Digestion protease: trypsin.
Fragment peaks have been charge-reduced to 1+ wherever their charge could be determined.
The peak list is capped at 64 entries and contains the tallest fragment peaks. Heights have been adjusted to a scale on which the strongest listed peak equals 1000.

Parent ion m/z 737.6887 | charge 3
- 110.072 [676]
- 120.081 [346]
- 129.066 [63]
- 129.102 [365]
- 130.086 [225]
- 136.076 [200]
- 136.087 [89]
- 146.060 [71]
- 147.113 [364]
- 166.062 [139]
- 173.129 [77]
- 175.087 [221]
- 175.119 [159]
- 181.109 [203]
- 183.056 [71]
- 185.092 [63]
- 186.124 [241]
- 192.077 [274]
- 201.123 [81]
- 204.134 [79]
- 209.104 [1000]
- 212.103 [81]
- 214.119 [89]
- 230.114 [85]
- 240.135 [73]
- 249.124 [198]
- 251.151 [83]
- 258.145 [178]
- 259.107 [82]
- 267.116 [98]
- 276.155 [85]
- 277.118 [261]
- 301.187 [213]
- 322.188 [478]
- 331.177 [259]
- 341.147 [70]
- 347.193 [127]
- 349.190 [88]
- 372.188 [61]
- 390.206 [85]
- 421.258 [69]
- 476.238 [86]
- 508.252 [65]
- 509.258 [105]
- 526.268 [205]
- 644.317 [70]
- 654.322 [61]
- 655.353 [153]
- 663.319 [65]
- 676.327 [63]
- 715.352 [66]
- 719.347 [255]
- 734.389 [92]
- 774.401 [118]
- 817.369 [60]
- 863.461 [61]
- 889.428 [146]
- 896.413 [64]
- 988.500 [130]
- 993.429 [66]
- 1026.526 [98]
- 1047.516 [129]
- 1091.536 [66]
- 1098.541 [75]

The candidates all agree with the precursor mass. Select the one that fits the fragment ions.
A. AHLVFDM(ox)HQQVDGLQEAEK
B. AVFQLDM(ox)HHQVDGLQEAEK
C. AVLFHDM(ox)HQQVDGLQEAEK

Answer: A
In terms of matched b and y ions, the counts are 10 for A, 7 for B and 7 for C.

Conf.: 0.99
Marked peaks: 209.104 is b2 | 110.072 is imm. H | 322.188 is b3 | 129.102 is y1-H2O | 147.113 is y1 | 120.081 is imm. F | 130.086 is y1-NH3 | 181.109 is a2 | 258.145 is y2-H2O | 889.428 is y8 | 988.500 is y9 | 347.193 is y3 | 774.401 is y7 | 476.238 is y4 | 276.155 is y2 | 251.151 is internal HL | 1098.541 is y10-H2O | 421.258 is b4